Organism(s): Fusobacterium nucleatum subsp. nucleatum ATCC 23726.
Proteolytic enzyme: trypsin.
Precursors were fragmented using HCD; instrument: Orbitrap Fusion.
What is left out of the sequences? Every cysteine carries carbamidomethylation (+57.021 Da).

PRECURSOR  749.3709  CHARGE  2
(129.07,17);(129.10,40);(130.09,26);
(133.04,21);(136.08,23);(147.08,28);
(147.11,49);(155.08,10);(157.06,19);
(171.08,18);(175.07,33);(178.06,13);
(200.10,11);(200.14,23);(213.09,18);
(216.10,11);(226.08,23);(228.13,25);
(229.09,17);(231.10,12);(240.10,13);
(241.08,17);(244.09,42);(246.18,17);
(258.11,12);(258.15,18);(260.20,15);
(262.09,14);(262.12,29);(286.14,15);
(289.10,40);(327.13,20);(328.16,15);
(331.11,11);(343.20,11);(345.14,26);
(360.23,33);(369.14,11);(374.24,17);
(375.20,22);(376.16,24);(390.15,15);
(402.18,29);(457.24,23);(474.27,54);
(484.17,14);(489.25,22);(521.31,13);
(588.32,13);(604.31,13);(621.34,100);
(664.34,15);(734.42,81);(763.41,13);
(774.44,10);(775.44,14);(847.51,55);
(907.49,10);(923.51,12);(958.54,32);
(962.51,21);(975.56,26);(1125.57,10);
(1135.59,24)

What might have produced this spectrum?
SSSTCQLLFNNVK 0.99

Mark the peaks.
m/z 129.10: y1-H2O
m/z 130.09: y1-NH3
m/z 133.04: immonium C(cam)
m/z 147.08: a2
m/z 147.11: y1
m/z 157.06: b2-H2O
m/z 175.07: b2
m/z 229.09: internal NN
m/z 244.09: b3-H2O
m/z 246.18: y2
m/z 262.09: internal TC
m/z 262.12: internal FN
m/z 289.10: internal CQ
m/z 328.16: internal NNV
m/z 343.20: y3-NH3
m/z 345.14: b4-H2O
m/z 360.23: y3
m/z 375.20: internal LFN
m/z 376.16: internal FNN
m/z 390.15: internal TCQ
m/z 402.18: internal CQL
m/z 457.24: y4-NH3
m/z 474.27: y4
m/z 489.25: internal LFNN
m/z 604.31: y5-NH3
m/z 621.34: y5
m/z 734.42: y6
m/z 847.51: y7
m/z 958.54: y8-NH3
m/z 975.56: y8
m/z 1135.59: y9

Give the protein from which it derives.
Rubredoxin (bcd, D5RDA0), residues 206 to 218.

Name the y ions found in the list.
y1, y2, y3, y4, y5, y6, y7, y8 and y9.